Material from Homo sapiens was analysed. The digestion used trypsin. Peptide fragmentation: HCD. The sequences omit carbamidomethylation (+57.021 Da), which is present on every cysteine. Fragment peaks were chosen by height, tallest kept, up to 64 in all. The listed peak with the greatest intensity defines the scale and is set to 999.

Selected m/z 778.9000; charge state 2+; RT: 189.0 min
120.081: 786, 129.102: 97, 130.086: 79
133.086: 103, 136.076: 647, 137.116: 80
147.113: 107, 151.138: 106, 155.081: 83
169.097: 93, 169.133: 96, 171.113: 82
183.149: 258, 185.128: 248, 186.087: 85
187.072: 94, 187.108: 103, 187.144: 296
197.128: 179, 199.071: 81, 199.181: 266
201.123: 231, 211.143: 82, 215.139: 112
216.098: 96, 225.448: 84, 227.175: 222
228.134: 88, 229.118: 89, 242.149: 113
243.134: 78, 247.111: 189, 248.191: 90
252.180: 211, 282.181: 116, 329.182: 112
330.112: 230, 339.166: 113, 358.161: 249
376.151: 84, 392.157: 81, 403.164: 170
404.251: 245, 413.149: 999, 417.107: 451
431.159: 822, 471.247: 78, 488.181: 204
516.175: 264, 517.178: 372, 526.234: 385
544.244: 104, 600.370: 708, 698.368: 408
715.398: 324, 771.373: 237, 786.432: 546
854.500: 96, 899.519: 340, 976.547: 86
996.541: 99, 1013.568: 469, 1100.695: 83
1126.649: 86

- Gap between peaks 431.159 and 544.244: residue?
  The match is leucine or isoleucine (L/I): gap 113.085, residue mass 113.084.

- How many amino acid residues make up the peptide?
  The peptide has 15 residues.

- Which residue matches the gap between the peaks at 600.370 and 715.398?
  Observed difference: 115.028. Matching residue: aspartate (D). Residue mass: 115.027.

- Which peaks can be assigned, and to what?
  129.102 -> y1-H2O+, 130.086 -> y1-NH3+, 147.113 -> y1+, 169.133 -> int PV-CO, 185.128 -> int LA, 187.072 -> int AD, 187.144 -> int TL-CO, 197.128 -> int PV, 199.071 -> b2+, 201.123 -> int SL, 215.139 -> int TL, 228.134 -> int LN, 329.182 -> int TLN, 330.112 -> b3+, 403.164 -> a4+, 404.251 -> y4+, 413.149 -> b4-H2O+, 431.159 -> b4+, 526.234 -> b5-H2O+, 544.244 -> b5+, 600.370 -> y6+, 698.368 -> y7-NH3+, 715.398 -> y7+, 771.373 -> b7+, 786.432 -> y8+, 899.519 -> y9+, 996.541 -> y10-NH3+, 1013.568 -> y10+, 1126.649 -> y11+

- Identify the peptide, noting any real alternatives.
  [Gln->pyro-Glu]-QSMTLNLADPVGSLK, 0.99

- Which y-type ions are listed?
  y1, y4, y6, y7, y8, y9, y10 and y11.

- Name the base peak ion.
  At m/z 413.149 the ion is b4-H2O+, which denotes the first 4 residues (QSMT), charge 1+ after loss of water.

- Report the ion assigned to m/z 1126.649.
  Peak at m/z 1126.649, assigned y11+: the last 11 residues (LNLADPVGSLK), charge 1+.

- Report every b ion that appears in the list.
  b2, b3, b4, b5 and b7.